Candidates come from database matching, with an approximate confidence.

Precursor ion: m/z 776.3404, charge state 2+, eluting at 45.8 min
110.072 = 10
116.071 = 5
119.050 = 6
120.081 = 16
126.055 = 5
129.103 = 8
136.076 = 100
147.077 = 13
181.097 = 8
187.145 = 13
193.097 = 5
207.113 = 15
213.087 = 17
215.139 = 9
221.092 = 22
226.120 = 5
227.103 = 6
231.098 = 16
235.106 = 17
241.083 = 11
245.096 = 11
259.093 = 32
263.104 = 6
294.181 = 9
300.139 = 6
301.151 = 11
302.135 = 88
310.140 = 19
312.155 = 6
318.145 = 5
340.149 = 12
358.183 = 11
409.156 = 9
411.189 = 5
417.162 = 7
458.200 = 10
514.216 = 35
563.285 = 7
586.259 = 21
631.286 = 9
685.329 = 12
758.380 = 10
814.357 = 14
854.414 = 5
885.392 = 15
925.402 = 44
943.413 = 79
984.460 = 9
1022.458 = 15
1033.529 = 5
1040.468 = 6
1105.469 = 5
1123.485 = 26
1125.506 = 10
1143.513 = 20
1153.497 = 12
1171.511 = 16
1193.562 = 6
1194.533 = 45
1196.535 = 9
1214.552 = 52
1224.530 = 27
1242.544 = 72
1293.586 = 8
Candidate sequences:
1) EEVAGGREDPMAYGA, firm, 99%
PTMs: none | Molecular formula: C64H98N18O25S | Explained intensity: 65% | Source protein: Ameloblastin (AMBN, Q9NP70) | Protein positions: 263-277 | Order not fixed by the main ion series: G5-D9, G14-A15
Assigned peaks:
147.077 → y(2)
310.140 → y(3)
1123.485 → y(11)
1194.533 → y(12)
1293.586 → y(13)
259.093 → b(2)
943.413 → b(9)
1040.468 → b(10)
1171.511 → b(11)
586.259 → b(11) 2+
1242.544 → b(12)
1105.469 → y(11)-H2O
241.083 → b(2)-H2O
340.149 → b(3)-H2O
411.189 → b(4)-H2O
925.402 → b(9)-H2O
1022.458 → b(10)-H2O
1153.497 → b(11)-H2O
1224.530 → b(12)-H2O
231.098 → a(2)
1143.513 → a(11)
1214.552 → a(12)
193.097 → internal YG-CO
207.113 → internal AY-CO
213.087 → internal DP
221.092 → internal YG
235.106 → internal AY
300.139 → internal PMA
458.200 → internal GRED
136.076 → Y immonium

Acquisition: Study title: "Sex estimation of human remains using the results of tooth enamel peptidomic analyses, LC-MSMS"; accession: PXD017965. Source species: Homo sapiens. Sample details: material: tooth enamel (archaeological remains). Digestion enzyme: none used. The spectra were recorded on Q Exactive.